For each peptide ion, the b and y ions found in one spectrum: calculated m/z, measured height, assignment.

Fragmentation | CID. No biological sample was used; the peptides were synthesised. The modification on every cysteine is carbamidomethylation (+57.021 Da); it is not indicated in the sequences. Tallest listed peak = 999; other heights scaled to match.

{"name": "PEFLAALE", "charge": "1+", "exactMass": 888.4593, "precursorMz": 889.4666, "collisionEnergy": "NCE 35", "MZ": [332.182, 374.171, 403.219, 487.255, 516.303, 558.292, 629.329, 663.371, 742.413], "RelativeIntensity": [20, 110, 40, 90, 150, 210, 829, 30, 999], "assignment": ["y3", "b3", "y4", "b4", "y5", "b5", "b6", "y6", "b7"]}

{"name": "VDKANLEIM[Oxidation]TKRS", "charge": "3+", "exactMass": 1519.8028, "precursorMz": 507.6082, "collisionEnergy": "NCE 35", "MZ": [215.103, 262.151, 319.668, 343.198, 376.210, 385.706, 390.246, 414.235, 440.731, 442.248, 491.294, 497.273, 528.278, 554.295, 589.814, 630.337, 638.329, 641.362, 653.861, 711.375, 751.413, 770.404, 883.488], "RelativeIntensity": [71, 48, 119, 143, 761, 24, 71, 119, 119, 95, 285, 119, 24, 333, 642, 24, 214, 71, 999, 452, 95, 238, 48], "assignment": ["b2", "y2", "y5^2", "b3", "y6^2", "b7^2", "y3", "b4", "y7^2", "b8^2", "y4", "y8^2", "b5", "y9^2", "y10^2", "b11^2", "y5", "b6", "y11^2", "y12^2", "y6", "b7", "b8"]}

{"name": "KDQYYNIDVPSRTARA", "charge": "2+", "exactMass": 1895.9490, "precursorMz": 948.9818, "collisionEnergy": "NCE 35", "MZ": [418.241, 429.251, 535.251, 570.272, 681.860, 698.314, 758.427, 763.392, 812.357, 827.421, 857.495, 884.934, 904.458, 925.441, 972.522, 1040.468, 1085.606, 1139.537, 1199.649], "RelativeIntensity": [23, 93, 12, 12, 23, 46, 116, 58, 35, 848, 999, 186, 197, 58, 35, 790, 12, 70, 12], "assignment": ["y4", "y8^2", "b4", "b9^2", "y12^2", "b5", "y7", "y13^2", "b6", "y14^2", "y8", "y15^2", "b15^2", "b7", "y9", "b8", "y10", "b9", "y11"]}

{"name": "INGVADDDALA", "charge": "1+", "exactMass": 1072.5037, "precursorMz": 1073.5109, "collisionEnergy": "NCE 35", "MZ": [455.261, 570.288, 619.257, 685.315, 690.294, 800.342, 846.384, 871.379, 960.427, 984.463], "RelativeIntensity": [10, 60, 10, 80, 70, 160, 90, 420, 20, 999], "assignment": ["b5", "b6", "y6", "b7", "y7", "b8", "y9", "b9", "y10", "b10"]}

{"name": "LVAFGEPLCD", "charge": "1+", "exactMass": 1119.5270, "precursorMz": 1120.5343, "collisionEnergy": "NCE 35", "MZ": [407.159, 504.212, 617.329, 633.255, 690.276, 714.382, 827.466, 837.345, 908.382, 987.497, 1007.450], "RelativeIntensity": [20, 999, 120, 40, 100, 20, 240, 360, 529, 549, 20], "assignment": ["y3", "y4", "b6", "y5", "y6", "b7", "b8", "y7", "y8", "b9", "y9"]}

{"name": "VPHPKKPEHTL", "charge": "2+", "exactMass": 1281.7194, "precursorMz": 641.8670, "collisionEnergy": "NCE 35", "MZ": [334.187, 370.208, 475.277, 525.796, 543.806, 576.320, 592.333, 596.304, 687.430, 724.399, 852.494, 949.547, 1086.605], "RelativeIntensity": [40, 10, 130, 100, 999, 50, 40, 30, 10, 10, 30, 110, 20], "assignment": ["b3", "y3", "y8^2", "b9^2", "y9^2", "b10^2", "y10^2", "y5", "b6", "y6", "y7", "y8", "y9"]}

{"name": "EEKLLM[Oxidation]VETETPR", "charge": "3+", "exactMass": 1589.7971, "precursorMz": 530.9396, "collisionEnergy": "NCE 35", "MZ": [272.172, 302.158, 373.219, 416.214, 489.732, 494.755, 502.262, 602.816, 603.310, 609.800, 732.352, 831.421], "RelativeIntensity": [118, 176, 294, 176, 176, 294, 470, 59, 999, 59, 176, 176], "assignment": ["y2", "y5^2", "y3", "y7^2", "y8^2", "b8^2", "y4", "y10^2", "y5", "b10^2", "y6", "y7"]}

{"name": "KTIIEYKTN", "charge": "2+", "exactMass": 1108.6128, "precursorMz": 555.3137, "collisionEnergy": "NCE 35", "MZ": [230.150, 234.108, 263.137, 293.184, 343.234, 362.203, 384.200, 438.763, 440.742, 456.318, 489.287, 491.266, 525.267, 585.361, 654.309, 748.424, 767.393, 876.519, 880.477, 977.567, 981.525], "RelativeIntensity": [150, 210, 20, 420, 130, 150, 50, 120, 70, 330, 350, 80, 769, 370, 639, 460, 819, 999, 779, 110, 989], "assignment": ["b2", "y2", "y4^2", "b5^2", "b3", "y3", "y6^2", "b7^2", "y7^2", "b4", "b8^2", "y8^2", "y4", "b5", "y5", "b6", "y6", "b7", "y7", "b8", "y8"]}

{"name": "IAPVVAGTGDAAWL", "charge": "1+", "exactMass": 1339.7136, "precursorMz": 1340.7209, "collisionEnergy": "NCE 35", "MZ": [551.355, 709.424, 733.352, 766.446, 790.373, 861.410, 881.473, 952.510, 960.479, 1023.547, 1156.600, 1209.626, 1227.637], "RelativeIntensity": [20, 30, 20, 10, 100, 90, 60, 190, 70, 589, 420, 999, 10], "assignment": ["b6", "b8", "y7", "b9", "y8", "y9", "b10", "b11", "y10", "b12", "y12", "b13", "y13"]}